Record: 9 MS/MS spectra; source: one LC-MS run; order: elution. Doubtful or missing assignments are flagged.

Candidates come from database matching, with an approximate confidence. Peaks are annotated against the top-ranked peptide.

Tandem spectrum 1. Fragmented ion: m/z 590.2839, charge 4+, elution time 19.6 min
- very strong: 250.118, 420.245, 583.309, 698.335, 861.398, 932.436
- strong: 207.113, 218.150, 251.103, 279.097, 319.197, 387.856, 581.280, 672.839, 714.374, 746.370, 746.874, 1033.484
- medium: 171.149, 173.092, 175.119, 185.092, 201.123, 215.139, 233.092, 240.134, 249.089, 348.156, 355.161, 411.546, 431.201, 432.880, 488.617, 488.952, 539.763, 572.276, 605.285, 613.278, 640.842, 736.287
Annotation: 218.150 y2 +AK; 319.197 y3 +T; 420.245 y4 +T; 583.309 y5 +Y; 698.335 y6 +D; 861.398 y7 +Y; 431.201 y7++; 932.436 y8 +A; 1033.484 y9 +T; 201.123 y2-NH3; 240.134 b2-NH3; 355.161 b3-NH3; 736.287 b6-NH3; 539.763 b9-NH3++; 605.285 b10-NH3++; 173.092 internal TA; 215.139 internal IT; 251.103 internal YD-CO; 279.097 internal YD
Possible peptides:
1. QKDEHDKITMVTAYDYTTAK	0.90
Modifications: none

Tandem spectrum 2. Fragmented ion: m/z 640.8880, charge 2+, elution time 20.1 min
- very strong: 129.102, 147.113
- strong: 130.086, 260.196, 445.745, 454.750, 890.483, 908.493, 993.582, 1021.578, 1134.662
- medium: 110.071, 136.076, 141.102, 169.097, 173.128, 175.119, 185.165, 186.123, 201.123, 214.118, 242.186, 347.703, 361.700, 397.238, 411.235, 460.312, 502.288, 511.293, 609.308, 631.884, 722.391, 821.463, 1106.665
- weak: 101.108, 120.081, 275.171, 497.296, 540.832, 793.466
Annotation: 147.113 y1 +K; 260.196 y2 +L; 460.312 y4 +SI; 540.832 y9++; 201.123 b2 +VT; 609.308 b5 +HRD; 722.391 b6 +L; 361.700 b6++; 821.463 b7 +V; 411.235 b7++; 908.493 b8 +S; 454.750 b8++; 1021.578 b9 +I; 511.293 b9++; 1134.662 b10 +L; 129.102 y1-H2O; 130.086 y1-NH3; 242.186 y2-H2O; 890.483 b8-H2O; 445.745 b8-H2O++; 502.288 b9-H2O++; 173.128 a2; 793.466 a7; 993.582 a9; 1106.665 a10; 631.884 parent-H2O++; 101.108 Imm-K; 110.071 Imm-H
Possible peptides:
1. VTHRDLVSILK	0.99
Modifications: none

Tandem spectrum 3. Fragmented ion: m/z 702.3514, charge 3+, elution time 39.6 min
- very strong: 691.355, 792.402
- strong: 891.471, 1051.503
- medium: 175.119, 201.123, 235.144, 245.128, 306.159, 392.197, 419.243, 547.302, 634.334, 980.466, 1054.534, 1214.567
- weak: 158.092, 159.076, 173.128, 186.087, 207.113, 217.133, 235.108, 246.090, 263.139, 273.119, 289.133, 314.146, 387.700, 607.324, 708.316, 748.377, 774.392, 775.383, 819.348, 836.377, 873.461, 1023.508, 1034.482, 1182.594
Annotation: 175.119 y1 +R; 306.159 y2 +M; 419.243 y3 +L; 547.302 y4 +Q; 634.334 y5 +S; 691.355 y6 +G; 792.402 y7 +T; 891.471 y8 +V; 1054.534 y9 +Y; 1182.594 y11 +GA; 607.324 b5; 980.466 b9; 1051.503 b10 +A; 1214.567 b11 +Y; 158.092 y1-NH3; 289.133 y2-NH3; 774.392 y7-H2O; 775.383 y7-NH3; 387.700 y7-H2O++; 873.461 y8-H2O; 1034.482 b10-NH3; 1023.508 a10; 159.076 internal TG; 173.128 internal VT-CO; 186.087 internal NA; 201.123 internal VT; 207.113 internal AY-CO; 217.133 internal PF-CO; 235.108 internal AY; 235.144 internal YV-CO; 245.128 internal PF; 246.090 internal MN; 263.139 internal YV; 273.119 internal GSQ; 314.146 internal NAGA; 392.197 internal PFF; 708.316 internal PFFMNA
Possible peptides:
1. KSPFFMNAGAYVTGSQLMR	0.99
Modifications: none

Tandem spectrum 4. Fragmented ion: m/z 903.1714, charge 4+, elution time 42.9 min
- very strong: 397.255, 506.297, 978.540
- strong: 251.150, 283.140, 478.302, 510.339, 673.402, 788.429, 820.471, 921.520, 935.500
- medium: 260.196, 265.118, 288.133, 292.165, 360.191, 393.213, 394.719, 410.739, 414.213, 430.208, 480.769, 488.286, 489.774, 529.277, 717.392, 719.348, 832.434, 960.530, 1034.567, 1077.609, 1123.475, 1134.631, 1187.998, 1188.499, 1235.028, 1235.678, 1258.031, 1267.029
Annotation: 260.196 y2 +IK; 397.255 y3 +H; 510.339 y4 +L; 673.402 y5 +Y; 820.471 y6 +F; 410.739 y6++; 921.520 y7 +T; 978.540 y8 +G; 489.774 y8++; 1077.609 y9 +V; 1134.631 y10 +G; 1235.678 y11 +T; 292.165 b2 +KY; 393.213 b3 +T; 506.297 b4 +I; 717.392 b6 +PN; 788.429 b7 +A; 394.719 b7++; 935.500 b8 +F; 1034.567 b9 +V; 1123.475 b18++; 1187.998 b19++ +E; 1267.029 b21++ +TG; 960.530 y8-H2O; 480.769 y8-H2O++; 488.286 b4-H2O; 1258.031 b21-H2O++; 478.302 a4; 251.150 internal LH; 265.118 internal YT; 283.140 internal PNA; 414.213 internal YLH; 430.208 internal PNAF; 529.277 internal PNAFV; 1188.499 b19++ M+1
Possible peptides:
1. KYTIPNAFVM[Oxidation]EYEEHM[Oxidation]DDETGVGTFYLHIK	0.99
Modifications: oxidation on M10 and oxidation on M16

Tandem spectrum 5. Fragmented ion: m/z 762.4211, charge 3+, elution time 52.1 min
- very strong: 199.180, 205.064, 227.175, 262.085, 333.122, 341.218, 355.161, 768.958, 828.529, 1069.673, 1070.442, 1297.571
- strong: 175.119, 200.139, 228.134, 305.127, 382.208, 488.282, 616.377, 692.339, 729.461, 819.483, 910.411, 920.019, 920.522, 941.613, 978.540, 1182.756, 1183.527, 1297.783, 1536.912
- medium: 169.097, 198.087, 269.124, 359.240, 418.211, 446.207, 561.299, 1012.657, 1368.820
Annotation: none
Possible peptides: none found

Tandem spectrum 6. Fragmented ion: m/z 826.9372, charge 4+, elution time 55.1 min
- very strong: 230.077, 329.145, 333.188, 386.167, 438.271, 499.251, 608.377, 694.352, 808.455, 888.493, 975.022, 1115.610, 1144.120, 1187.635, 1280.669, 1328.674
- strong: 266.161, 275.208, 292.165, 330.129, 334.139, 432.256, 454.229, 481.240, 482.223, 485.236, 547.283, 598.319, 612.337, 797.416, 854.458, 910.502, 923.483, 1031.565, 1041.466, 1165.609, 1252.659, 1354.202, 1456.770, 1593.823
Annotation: 275.208 y2 +KK; 438.271 y3 +Y; 608.377 y5 +GI; 808.455 y7 +AE; 923.483 y8 +D; 1165.609 y10 +EL; 1328.674 y11 +Y; 1456.770 y12 +K; 1593.823 y13 +H; 797.416 y13++; 910.502 y15++ +LL; 975.022 y16++ +E; 1031.565 y17++ +L; 1115.610 y19++ +PA; 1144.120 y20++ +G; 1187.635 y21++ +S; 1280.669 y23++ +GE; 1354.202 y24++ +F; 499.251 b5; 598.319 b6 +V; 481.240 b5-H2O; 482.223 b5-NH3; 230.077 internal ND; 266.161 internal HK; 292.165 internal KY; 329.145 internal VND; 334.139 internal FGE; 386.167 internal GVND
Possible peptides:
1. IGVNDVFGESGPALELLHKYELDAEGIYKK	0.99
Modifications: none

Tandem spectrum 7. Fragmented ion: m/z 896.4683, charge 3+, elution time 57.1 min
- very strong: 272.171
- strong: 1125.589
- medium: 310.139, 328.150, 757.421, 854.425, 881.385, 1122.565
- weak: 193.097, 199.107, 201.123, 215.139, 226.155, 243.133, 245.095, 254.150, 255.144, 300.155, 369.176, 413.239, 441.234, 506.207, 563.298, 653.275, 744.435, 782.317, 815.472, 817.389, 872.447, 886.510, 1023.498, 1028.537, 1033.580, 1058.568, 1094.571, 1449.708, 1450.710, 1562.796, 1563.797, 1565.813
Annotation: 272.171 y2 +PR; 757.421 y7; 872.447 y8 +D; 1028.537 y10 +GV; 1125.589 y11 +P; 563.298 y11++; 1565.813 y15; 1023.498 b8; 1122.565 b9 +V; 1449.708 b12 +PTE; 1562.796 b13 +L; 255.144 y2-NH3; 1058.568 b9-CH4SO; 1094.571 a9; 199.107 internal PT; 215.139 internal EL-CO; 243.133 internal EL; 245.095 internal PM[Oxidation]; 254.150 internal PGV; 310.139 internal PTE-H2O; 328.150 internal PTE; 369.176 internal PGVD; 441.234 internal PTEL; 506.207 internal PM[Oxidation]FN; 653.275 internal PM[Oxidation]FNF; 782.317 internal PM[Oxidation]FNFE; 1450.710 b12 M+1; 1563.797 b13 M+1
Possible peptides:
1. KIPM[Oxidation]FNFEVPTELPGVDSGILDPR	0.90
Modifications: oxidation on M4

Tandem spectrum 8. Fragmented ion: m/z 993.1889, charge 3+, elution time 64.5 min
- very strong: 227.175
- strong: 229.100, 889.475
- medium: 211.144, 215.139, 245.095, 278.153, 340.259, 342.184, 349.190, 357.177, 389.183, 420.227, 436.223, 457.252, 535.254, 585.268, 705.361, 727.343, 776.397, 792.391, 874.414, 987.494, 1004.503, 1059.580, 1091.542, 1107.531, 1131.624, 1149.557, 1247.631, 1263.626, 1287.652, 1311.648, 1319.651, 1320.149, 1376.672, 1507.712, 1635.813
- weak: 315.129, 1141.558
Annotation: 278.153 y2 +MK; 349.190 y3 +A; 420.227 y4 +A; 535.254 y5 +D; 705.361 y7 +GI; 776.397 y8 +A; 889.475 y9 +I; 1004.503 y10 +D; 1091.542 y11 +S; 1247.631 y13 +GV; 1376.672 y14 +E; 1507.712 y15 +M; 1635.813 y16 +K; 1319.651 y25++; 227.175 b2 +IL; 340.259 b3 +I; 1287.652 y25-CH4SO++; 211.144 internal IP; 245.095 internal PM[Oxidation]; 315.129 internal NEA; 357.177 internal INE; 389.183 internal KME; 1320.149 y25++ M+1
Possible peptides:
1. ILIPM[Oxidation]INEAAFIKMEGVSDIAGIDAAMK	0.98
Modifications: oxidation on M5

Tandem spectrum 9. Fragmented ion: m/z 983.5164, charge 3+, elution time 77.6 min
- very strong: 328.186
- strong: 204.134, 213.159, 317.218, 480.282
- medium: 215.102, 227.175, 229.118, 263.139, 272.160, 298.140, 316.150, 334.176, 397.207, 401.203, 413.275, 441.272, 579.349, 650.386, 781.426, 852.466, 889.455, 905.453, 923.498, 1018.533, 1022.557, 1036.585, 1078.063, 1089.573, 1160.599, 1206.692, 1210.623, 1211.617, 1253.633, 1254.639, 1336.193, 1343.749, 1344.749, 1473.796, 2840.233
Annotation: 317.218 y3 +AVK; 905.453 y9; 1018.533 y10 +L; 1089.573 y11 +A; 272.160 b3 +SLA; 401.203 b4 +E
Possible peptides:
1. SLAEIAMSYGYVYVAQIALGANM[Oxidation]AQAVK	0.60

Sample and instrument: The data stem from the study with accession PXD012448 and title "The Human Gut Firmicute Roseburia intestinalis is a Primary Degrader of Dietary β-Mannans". Origin (species): Roseburia intestinalis L1-82. Mid-exponential cultures; bead-beating lysis, TCA precipitation, SDS-PAGE cut into five slices, in-gel tryptic digestion, C18 ZipTip desalting; nanoLC-MS/MS on Q Exactive; MaxQuant label-free quantification. Conditions of this sample: strain: L1-82; genome: PRJNA30005; medium: YCFA with 0.5% glucose; time: mid-exponential phase. Enzymatic digestion was performed using trypsin. The measurements used Q Exactive as the mass spectrometer and HCD for fragmentation.